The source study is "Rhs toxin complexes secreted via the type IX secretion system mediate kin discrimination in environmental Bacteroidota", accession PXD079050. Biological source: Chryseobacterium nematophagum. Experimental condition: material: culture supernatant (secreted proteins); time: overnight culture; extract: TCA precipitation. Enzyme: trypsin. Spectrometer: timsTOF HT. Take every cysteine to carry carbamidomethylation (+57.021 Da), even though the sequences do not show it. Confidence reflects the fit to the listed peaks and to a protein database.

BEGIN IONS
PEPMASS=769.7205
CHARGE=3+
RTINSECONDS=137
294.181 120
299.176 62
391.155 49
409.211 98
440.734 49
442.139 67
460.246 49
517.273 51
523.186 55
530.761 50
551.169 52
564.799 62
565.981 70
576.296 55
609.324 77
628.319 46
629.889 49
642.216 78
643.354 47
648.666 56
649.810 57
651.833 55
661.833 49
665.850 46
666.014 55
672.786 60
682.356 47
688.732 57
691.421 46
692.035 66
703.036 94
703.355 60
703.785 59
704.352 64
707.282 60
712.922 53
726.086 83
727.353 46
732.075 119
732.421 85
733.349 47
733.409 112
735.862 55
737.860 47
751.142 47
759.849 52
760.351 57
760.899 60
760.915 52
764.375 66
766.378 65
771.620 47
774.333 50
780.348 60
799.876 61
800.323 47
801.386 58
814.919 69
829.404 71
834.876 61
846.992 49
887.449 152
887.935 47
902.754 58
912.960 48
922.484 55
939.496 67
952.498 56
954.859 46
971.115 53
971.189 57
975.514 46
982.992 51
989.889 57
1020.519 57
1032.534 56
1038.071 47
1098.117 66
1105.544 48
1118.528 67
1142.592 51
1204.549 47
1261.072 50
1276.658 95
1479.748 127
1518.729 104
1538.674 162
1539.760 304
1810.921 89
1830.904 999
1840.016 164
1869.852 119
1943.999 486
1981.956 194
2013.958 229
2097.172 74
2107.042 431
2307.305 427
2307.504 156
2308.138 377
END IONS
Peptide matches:
1. AEYLGFFFTKVEEHTVDFK (0.90)
Mods: none
Elemental formula: C111H155N23O31
Calculated mass: 2306.1259 Da
Precursor error: +5.9 ppm
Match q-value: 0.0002
Protein match: ParA family protein (D1632_00220, A0A3M7LEZ6)
Residues: 173-191
Species: Chryseobacterium nematophagum
Measured neutral mass: 2306.140 Da
Order not fixed by the main ion series: A1-E2, F8-H14, T15-V16, F18-K19
Peak annotations:
294.181  y2
409.211  y3
609.324  y5
1479.748  y12
887.449  y14^2
1830.904  y15
1943.999  y16
648.666  y16^3
2107.042  y17
2013.958  b17